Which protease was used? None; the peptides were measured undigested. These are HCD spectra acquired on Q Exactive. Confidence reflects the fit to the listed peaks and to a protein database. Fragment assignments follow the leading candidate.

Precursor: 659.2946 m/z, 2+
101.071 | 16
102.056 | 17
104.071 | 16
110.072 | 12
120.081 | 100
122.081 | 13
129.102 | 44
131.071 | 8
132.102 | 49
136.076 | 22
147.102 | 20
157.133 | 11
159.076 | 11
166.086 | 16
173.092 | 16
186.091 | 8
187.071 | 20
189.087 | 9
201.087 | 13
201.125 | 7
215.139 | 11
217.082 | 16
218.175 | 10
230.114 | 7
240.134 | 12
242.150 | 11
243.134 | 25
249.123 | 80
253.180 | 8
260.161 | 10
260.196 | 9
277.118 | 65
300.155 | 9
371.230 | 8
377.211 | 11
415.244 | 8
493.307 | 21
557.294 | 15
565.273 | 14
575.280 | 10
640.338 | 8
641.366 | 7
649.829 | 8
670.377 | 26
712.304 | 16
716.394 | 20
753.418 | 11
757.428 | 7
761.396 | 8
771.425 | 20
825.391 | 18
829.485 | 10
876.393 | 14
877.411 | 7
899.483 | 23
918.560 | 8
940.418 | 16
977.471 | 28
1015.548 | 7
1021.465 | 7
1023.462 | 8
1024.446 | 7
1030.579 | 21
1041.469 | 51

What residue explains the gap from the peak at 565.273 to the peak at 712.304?
Peak-to-peak difference 147.031; matches methionine (M) with oxidation, residue mass 147.035.

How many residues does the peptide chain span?
Its length is 10 residues.

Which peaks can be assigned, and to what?
  166.09 y(1)
  565.27 y(4)
  712.30 y(5)
  825.39 y(6)
  940.42 y(7)
  1041.47 y(8)
  277.12 b(2)
  1023.46 b(8)
  761.40 y(6)-CH4SO
  977.47 y(8)-CH4SO
  1024.45 y(8)-NH3
  249.12 a(2)
  102.06 E immonium
  120.08 F immonium

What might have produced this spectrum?
FETDIM[Oxidation]RNEF - firm, 99%